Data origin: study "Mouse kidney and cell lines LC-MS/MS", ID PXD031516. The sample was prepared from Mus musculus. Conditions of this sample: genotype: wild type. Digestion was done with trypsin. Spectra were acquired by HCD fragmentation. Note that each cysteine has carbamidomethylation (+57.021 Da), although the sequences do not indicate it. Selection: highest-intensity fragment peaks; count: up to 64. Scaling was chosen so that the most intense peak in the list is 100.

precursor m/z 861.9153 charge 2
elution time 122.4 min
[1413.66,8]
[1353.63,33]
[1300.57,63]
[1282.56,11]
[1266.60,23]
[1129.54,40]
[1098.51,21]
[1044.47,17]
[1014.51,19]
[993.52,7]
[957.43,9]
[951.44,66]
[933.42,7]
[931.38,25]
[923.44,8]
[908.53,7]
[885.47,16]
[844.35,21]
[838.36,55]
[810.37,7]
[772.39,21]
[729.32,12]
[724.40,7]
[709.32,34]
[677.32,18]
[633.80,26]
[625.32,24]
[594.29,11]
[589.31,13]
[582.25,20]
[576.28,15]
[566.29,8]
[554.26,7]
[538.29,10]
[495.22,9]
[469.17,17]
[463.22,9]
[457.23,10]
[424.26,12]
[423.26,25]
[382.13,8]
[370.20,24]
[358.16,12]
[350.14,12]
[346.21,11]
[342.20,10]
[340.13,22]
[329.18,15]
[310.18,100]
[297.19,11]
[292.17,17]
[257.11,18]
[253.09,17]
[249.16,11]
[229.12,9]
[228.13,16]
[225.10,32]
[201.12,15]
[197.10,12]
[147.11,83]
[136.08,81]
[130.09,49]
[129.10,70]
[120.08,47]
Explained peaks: 147.11 y(1) | 310.18 y(2) | 423.26 y(3) | 538.29 y(4) | 625.32 y(5) | 772.39 y(6) | 885.47 y(7) | 1014.51 y(8) | 1129.54 y(9) | 1266.60 y(10) | 633.80 y(10)++ | 1353.63 y(11) | 677.32 y(11)++ | 257.11 b(2) | 370.20 b(3) | 457.23 b(4) | 594.29 b(5) | 709.32 b(6) | 838.36 b(7) | 951.44 b(8) | 1098.51 b(9) | 1300.57 b(11) | 1413.66 b(12) | 129.10 y(1)-H2O | 130.09 y(1)-NH3 | 292.17 y(2)-H2O | 576.28 b(5)-H2O | 1282.56 b(11)-H2O | 229.12 a(2) | 342.20 a(3) | 566.29 a(5) | 923.44 a(8) | 197.10 int SH-CO | 201.12 int IS | 225.10 int SH | 253.09 int HD | 340.13 int SHD | 350.14 int FSD | 358.16 int DEL | 382.13 int HDE | 463.22 int LFSD | 469.17 int SHDE | 495.22 int HDEL | 120.08 F immonium | 136.08 Y immonium
Peptide matches:
1. (+27.99)-DLISHDELFSDIYK 85%
PTMs: formylation on the N-terminus | Matched intensity: 84% | From protein: Translationally-controlled tumor protein (Tpt1, P63028)